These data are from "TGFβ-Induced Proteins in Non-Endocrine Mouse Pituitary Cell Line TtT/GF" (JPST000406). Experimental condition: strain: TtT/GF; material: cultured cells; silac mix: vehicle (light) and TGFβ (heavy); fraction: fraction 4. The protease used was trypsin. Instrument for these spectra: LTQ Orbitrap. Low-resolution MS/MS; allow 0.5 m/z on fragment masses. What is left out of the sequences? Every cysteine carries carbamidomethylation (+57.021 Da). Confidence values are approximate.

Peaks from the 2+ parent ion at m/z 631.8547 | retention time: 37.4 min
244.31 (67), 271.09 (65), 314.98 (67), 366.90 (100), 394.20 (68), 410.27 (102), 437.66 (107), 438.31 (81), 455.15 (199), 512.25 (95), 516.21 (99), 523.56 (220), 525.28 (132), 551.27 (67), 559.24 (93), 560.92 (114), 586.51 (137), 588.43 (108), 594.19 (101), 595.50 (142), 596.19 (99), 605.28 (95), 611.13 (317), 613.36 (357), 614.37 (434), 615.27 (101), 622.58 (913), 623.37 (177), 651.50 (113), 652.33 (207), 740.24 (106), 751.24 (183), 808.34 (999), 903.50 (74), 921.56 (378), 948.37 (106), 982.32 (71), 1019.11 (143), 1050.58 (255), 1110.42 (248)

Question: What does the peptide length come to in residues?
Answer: A total of 12 residues.

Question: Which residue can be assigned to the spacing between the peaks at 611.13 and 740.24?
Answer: The interval measures 129.11 and matches glutamate (E), residue mass 129.04.

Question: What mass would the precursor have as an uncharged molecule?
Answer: The neutral mass is 1261.695 Da, from (m/z − 1.00728) × 2.

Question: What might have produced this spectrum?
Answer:
1. AAAQLGVEELQK(+6.02) (0.99)

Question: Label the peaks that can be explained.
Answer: 394.20: y3, 652.33: y5, 751.24: y6, 808.34: y7, 921.56: y8, 525.28: y9^2, 560.92: y10^2, 596.19: y11^2, 455.15: b5, 512.25: b6, 611.13: b7, 740.24: b8, 982.32: b10, 1110.42: b11, 903.50: y8-H2O, 438.31: b5-NH3, 594.19: b7-NH3, 622.58: parent-H2O^2

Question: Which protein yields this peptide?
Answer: Golgin subfamily A member 2 (Golga2, Q921M4), residues 329 to 340.

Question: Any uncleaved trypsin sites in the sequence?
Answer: The peptide contains none.

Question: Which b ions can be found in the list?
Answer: b5, b6, b7, b8, b10 and b11.

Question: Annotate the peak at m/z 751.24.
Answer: It is y6 at m/z 751.24: the last 6 residues (VEELQK), charge 1+.